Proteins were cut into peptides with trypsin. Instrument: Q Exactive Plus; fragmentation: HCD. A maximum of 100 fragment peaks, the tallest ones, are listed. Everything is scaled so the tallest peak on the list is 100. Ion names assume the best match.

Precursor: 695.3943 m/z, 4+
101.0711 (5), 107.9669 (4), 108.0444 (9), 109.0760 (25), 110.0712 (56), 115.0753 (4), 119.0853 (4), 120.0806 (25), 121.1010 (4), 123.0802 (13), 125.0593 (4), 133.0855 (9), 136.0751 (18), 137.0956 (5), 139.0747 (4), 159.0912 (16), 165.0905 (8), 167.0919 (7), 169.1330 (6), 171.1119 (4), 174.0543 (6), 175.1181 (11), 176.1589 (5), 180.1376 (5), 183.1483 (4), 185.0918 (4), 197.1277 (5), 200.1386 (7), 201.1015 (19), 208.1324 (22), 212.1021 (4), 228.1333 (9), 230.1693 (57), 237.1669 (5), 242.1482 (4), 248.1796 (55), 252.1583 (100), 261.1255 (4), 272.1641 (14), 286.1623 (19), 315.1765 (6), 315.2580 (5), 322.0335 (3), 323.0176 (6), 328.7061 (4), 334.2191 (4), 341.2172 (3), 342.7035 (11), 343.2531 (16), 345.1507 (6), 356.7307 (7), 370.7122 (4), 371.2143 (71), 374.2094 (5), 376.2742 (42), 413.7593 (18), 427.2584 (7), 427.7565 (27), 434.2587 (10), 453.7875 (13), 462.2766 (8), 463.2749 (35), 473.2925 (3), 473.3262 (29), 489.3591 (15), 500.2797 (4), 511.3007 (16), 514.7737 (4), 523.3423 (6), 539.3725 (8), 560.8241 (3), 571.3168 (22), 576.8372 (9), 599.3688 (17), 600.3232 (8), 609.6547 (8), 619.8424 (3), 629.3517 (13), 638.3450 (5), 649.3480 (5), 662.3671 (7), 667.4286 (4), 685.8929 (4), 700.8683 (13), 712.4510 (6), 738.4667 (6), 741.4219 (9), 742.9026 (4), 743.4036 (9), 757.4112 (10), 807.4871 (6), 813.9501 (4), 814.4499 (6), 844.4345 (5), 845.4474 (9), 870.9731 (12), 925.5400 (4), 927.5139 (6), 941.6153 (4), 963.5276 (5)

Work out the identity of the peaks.
371.2143 b5(2+)
230.1693 cleaved tag
110.0712 imm H
376.2742 y1
463.2749 b7(2+)
427.7565 b6(2+)
120.0806 imm F
571.3168 b3
286.1623 b3(2+)
136.0751 imm Y
511.3007 y6(2+)
489.3591 y2
453.7875 y5(2+)
700.8683 y9(2+)
870.9731 y12(2+)
342.7035 b4(2+)
434.2587 b2
757.4112 y10(2+)
576.8372 b9(2+)
741.4219 b5
814.4499 y11(2+) 13C
927.5139 y13(2+)
242.1482 internal GLA
813.9501 y11(2+)
925.5400 b7
341.2172 internal INL

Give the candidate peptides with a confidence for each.
[TMT6plex]-FGHLGLAINLITYDDRFNLK[TMT6plex] (confidence 99%)

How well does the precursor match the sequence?
The calculated m/z comes out at 695.3981, for an error of -5.5 ppm.

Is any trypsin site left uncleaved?
After R16; 1 in total.